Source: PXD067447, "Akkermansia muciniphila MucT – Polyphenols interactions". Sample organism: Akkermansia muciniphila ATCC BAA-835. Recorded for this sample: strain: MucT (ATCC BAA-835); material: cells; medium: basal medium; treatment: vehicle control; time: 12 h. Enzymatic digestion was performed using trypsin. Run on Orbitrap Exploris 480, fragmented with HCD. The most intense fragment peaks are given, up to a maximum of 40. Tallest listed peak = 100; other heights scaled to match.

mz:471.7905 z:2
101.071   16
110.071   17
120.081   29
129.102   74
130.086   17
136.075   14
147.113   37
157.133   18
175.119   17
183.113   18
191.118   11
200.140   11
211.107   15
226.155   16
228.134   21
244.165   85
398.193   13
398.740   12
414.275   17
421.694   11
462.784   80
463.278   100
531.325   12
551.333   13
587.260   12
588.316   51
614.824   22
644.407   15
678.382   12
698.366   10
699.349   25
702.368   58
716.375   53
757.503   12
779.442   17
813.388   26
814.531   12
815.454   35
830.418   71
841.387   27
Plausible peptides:
1. QGLLRVEK | very high, 99%
Mods: none; Chemical formula: C41H75N13O12; Calculated monoisotopic mass: 941.5658 Da; Error: +0.7 ppm; Backbone bonds with an ion: 4 of 7; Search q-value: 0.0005; Source protein: Glucose-1-phosphate thymidylyltransferase (Amuc_0208, B2UMA3); Location: 207-214; Organism: Akkermansia muciniphila; Measured neutral mass: 941.566 Da; Residues the ladder does not order: Q1-G2, R5-E7
Matched peaks: precursor-NH3(2+) (463.278), precursor-H2O(2+) (462.784), y_1-H2O (129.102), y_1 (147.113), b_7-NH3 (779.442), y_1-NH3 (130.086), a_1 (101.071), y_5 (644.407), b_5-NH3 (551.333), y_4 (531.325), y_6 (757.503), b_7(2+) (398.740)